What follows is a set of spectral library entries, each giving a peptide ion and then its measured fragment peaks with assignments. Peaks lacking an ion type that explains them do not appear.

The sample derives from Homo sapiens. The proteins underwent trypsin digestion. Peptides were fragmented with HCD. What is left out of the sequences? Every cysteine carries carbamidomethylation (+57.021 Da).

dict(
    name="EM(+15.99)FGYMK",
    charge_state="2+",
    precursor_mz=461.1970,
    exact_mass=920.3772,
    moz=np.array([102.056, 104.054, 120.081, 129.103, 130.087, 136.076, 147.113, 213.087, 259.075, 278.154, 424.151, 441.217, 463.163, 498.237, 645.309]),
    abundance=np.array([118, 111, 522, 767, 566, 592, 1000, 71, 344, 277, 128, 81, 80, 271, 493]),
    ion=["a1", "immonium M", "immonium F", "y1-H2O", "y1-NH3", "immonium Y", "y1", "b2-CH4SO", "b2-H2O", "y2", "b3", "y3", "b4-H2O", "y4", "y5"]
)
Confidence in the match: 99%

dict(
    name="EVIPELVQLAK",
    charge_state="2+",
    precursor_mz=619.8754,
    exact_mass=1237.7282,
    moz=np.array([101.072, 102.056, 129.103, 130.086, 147.113, 199.108, 201.124, 211.108, 215.138, 218.150, 227.102, 228.135, 229.119, 242.148, 243.134, 324.191, 331.234, 340.187, 341.221, 342.204, 411.260, 439.257, 442.268, 449.274, 459.294, 505.817, 558.362, 567.317, 671.446, 680.402, 800.491, 897.542, 1010.624]),
    abundance=np.array([36, 33, 81, 35, 79, 65, 640, 114, 25, 45, 187, 15, 807, 27, 19, 21, 41, 116, 30, 53, 17, 65, 31, 601, 88, 54, 109, 98, 164, 122, 114, 1000, 78]),
    ion=["immonium Q", "a1", "y1-H2O", "y1-NH3", "y1", "int(PE-CO)", "a2", "b2-H2O", "int(EL-CO)", "y2", "int(PE)", "int(VQ)", "b2", "int(QL)", "int(EL)", "b3-H2O", "y3", "int(IPE)", "int(LVQ)", "b3", "a4", "b4", "y4-NH3", "y8++", "y4", "y9++", "y5", "int(PELVQ)", "y6", "int(PELVQL)", "y7", "y8", "y9"]
)
Confidence in the match: 99%

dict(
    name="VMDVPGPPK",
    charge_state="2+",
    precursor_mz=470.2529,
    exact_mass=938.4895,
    moz=np.array([104.054, 129.103, 130.086, 147.113, 155.081, 203.122, 231.117, 244.166, 247.076, 252.135, 323.207, 341.219, 346.144, 349.185, 369.180, 398.240, 417.215, 445.210, 495.293, 594.363, 709.388, 840.429]),
    abundance=np.array([67, 29, 22, 48, 54, 670, 135, 48, 81, 25, 43, 313, 293, 21, 13, 105, 32, 15, 1000, 160, 561, 300]),
    ion=["immonium M", "y1-H2O", "y1-NH3", "y1", "int(PG)", "a2", "b2", "y2", "int(MD)", "int(PGP)", "y3-H2O", "y3", "b3", "int(PGPP)", "int(DVPG)", "y4", "a4", "b4", "y5", "y6", "y7", "y8"]
)
Confidence in the match: 99%